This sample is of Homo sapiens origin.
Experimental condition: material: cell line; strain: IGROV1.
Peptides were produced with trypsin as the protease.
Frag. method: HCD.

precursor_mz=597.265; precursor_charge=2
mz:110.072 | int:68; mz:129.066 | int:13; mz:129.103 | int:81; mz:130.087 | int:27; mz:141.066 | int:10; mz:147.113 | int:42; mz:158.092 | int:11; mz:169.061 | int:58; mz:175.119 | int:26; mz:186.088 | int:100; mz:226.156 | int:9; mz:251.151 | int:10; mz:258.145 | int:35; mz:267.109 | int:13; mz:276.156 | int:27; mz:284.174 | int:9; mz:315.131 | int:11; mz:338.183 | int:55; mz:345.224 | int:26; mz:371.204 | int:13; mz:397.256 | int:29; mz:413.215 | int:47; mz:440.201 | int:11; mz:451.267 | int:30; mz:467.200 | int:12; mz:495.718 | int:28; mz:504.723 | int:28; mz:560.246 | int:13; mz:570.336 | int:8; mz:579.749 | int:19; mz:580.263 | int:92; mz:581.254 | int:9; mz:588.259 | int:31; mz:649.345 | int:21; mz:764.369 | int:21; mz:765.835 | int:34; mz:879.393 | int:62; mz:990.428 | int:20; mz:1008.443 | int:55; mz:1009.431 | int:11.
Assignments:
147.113 y1
276.156 y2
413.215 y3
649.345 y5
764.369 y6
879.393 y7
440.201 y7++
1008.443 y8
504.723 y8++
186.088 b2
315.131 b3
129.103 y1-H2O
130.087 y1-NH3
258.145 y2-H2O
990.428 y8-H2O
495.718 y8-H2O++
560.246 y9-NH3++
169.061 b2-NH3
158.092 a2
588.259 parent-H2O++
267.109 int HE
110.072 Imm-H
Leading candidate: GQEN(deam)DHVHEK
ID confidence: 99%
Could also be: none found
Mods: deamidation on N4
Elemental formula: C48H72N16O20
Calculated mass: 1192.5109 Da
Backbone bonds with an ion: 7 of 9
Taxon: Homo sapiens
Neutral mass: 1192.515 Da
Residues the ladder does not order: G1-Q2, H6-V7